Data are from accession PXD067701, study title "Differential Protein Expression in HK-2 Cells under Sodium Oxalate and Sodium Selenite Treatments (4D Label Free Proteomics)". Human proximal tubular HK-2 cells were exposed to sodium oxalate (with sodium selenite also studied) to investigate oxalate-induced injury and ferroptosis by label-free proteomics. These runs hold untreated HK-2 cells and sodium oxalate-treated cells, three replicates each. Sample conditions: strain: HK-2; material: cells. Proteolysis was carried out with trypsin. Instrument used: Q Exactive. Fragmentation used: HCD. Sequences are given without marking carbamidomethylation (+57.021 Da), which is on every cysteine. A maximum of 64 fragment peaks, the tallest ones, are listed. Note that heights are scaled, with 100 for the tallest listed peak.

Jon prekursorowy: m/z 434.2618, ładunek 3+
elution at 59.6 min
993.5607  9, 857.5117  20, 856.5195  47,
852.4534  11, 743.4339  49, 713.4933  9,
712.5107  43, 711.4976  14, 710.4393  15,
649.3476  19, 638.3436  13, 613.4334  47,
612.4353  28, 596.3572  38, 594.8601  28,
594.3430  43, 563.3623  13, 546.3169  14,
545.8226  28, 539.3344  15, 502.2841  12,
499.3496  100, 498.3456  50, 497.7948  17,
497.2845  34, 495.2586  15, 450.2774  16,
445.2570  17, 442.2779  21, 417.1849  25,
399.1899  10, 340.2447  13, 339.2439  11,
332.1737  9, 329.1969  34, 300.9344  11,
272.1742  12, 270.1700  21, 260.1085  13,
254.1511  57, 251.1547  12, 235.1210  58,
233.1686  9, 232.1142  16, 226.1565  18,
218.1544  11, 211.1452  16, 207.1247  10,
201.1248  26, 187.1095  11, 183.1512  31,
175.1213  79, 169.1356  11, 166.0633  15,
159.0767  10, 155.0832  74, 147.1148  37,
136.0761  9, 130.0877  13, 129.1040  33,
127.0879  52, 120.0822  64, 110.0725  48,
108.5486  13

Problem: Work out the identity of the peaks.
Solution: 175.1213 -> y1 +R | 272.1742 -> y2 +P | 329.1969 -> y3 +G | 442.2779 -> y4 +L | 539.3344 -> y5 +P | 270.1700 -> y5 2+ | 596.3572 -> y6 +G | 743.4339 -> y7 +F | 856.5195 -> y8 +L | 993.5607 -> y9 +H | 497.2845 -> y9 2+ | 545.8226 -> y10 2+ +P | 594.3430 -> y11 2+ +P | 211.1452 -> b2 +LP | 445.2570 -> b4 +PH | 183.1512 -> a2 | 332.1737 -> internal PPH | 649.3476 -> internal PPHLFG | 110.0725 -> immonium H | 120.0822 -> immonium F

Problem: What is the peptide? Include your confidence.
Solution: LPPHLFGPLGPR, confident

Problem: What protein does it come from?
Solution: E3 ubiquitin-protein ligase TRIP12 (TRIP12, Q14669), residues 411 to 422.

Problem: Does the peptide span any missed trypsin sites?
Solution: None present.

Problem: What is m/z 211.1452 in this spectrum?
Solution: What appears at m/z 211.1452 is b2, namely the first 2 residues (LP), charge 1+.